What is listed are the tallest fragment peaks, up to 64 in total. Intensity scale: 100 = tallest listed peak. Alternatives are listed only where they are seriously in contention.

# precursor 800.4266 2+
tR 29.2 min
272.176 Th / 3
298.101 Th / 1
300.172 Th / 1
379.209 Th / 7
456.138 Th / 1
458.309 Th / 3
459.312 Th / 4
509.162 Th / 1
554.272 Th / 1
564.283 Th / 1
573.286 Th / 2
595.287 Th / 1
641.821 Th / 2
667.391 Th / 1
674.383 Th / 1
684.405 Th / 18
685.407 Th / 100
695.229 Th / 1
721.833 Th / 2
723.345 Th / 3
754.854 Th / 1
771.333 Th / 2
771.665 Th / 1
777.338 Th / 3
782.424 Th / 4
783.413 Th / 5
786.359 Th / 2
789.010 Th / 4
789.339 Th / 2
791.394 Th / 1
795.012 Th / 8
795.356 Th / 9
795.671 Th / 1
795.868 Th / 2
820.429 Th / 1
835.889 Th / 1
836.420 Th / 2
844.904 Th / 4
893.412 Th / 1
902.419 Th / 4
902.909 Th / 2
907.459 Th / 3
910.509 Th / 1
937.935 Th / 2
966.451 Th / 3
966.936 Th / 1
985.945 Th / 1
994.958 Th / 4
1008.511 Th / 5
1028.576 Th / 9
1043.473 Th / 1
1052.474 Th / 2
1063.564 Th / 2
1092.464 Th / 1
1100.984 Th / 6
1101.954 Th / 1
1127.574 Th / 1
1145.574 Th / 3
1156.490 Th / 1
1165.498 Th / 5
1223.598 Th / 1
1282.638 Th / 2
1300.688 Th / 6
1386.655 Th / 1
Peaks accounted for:
674.383,y6+
1028.576,y10+
1300.688,y14+
300.172,b2+
554.272,b6-H2O+
272.176,a2+
Peptide call: LWGGGTPSAVALVSER, tentative, 60%

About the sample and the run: Species: Myxococcus xanthus DK 1622. The sample: strain: DK1622 background; material: cells. Digestion protease: trypsin. MS/MS on Orbitrap Exploris 480, fragmentation by HCD.